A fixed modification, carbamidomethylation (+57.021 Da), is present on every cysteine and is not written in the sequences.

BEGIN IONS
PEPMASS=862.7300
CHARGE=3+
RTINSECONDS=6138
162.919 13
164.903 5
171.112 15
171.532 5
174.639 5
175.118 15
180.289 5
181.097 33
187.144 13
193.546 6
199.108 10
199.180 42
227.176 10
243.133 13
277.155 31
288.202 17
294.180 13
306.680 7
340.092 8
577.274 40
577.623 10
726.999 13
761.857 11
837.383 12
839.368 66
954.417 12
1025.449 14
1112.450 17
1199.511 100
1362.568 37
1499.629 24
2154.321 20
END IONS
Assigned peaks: 171.11 (internal PT-CO), 175.12 (y1), 181.10 (internal PT-H2O), 199.11 (internal PT), 199.18 (a2), 227.18 (b2), 243.13 (internal LE), 288.20 (y2), 577.27 (y4), 839.37 (y6), 954.42 (y7), 1112.45 (y9), 1199.51 (y10), 1362.57 (y11), 1499.63 (y12)
Putative IDs:
- IIPTLEEYQHYSGTDFDCELR (0.99)
Molecular formula: C114H168N28O39S | Theoretical neutral mass: 2585.1744 Da | Mass error: -2.4 ppm | Explained intensity: 70% | Cleavages seen: 10 of 20 | Order not shown by the fragments: P3-Q9, G13-T14, F16-D17, C18-E19

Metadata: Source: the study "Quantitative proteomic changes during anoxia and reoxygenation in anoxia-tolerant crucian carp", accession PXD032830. The study asks how the proteome of the anoxia-tolerant crucian carp responds to anoxia and reoxygenation. Brain, heart and liver from fish kept in normoxia, five days of anoxia, or five days of anoxia plus one day of reoxygenation (six fish per group) were analysed by label-free proteomics. Experimental condition: organism: Carassius carassius. Proteolysis: trypsin. Mass spectrometer: Q Exactive.